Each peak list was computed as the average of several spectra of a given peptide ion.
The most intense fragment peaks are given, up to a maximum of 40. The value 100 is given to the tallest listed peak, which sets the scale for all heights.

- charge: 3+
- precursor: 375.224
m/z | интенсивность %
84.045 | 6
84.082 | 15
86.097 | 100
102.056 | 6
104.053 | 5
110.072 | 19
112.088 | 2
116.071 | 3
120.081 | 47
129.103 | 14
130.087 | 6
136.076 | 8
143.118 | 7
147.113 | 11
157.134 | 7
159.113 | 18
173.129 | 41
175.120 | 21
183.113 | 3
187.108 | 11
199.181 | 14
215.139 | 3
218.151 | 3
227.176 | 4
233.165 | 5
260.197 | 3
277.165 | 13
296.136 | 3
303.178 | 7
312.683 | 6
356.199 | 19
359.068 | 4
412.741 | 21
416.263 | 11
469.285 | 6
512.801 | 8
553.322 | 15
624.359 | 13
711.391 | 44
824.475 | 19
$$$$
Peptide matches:
- VSLLSAHIQR - 0.99
Modifications: none | Chemical formula: C49H86N16O14 | Calculated mass: 1122.6509 Da | Intensity explained: 67% | Backbone bonds with an ion: 9 of 9 | From protein: Aminodeoxychorismate lyase (pabC, P28305) | Species: Escherichia coli | Order not shown by the fragments: none
Annotation:
84.045 immonium Q-17
86.097 immonium L/I
110.072 immonium H
112.088 immonium R-17
159.113 a2
175.120 y1
187.108 b2
199.181 internal-LL-28
227.176 internal-LL
277.165 y4^2
296.136 internal-SAH
303.178 y2
312.683 y5^2
356.199 y6^2
412.741 y7^2
416.263 y3
469.285 y8^2
512.801 y9^2
553.322 y4
624.359 y5
711.391 y6
824.475 y7

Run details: Sample source (organism): Escherichia coli. Fragmentation technique: HCD.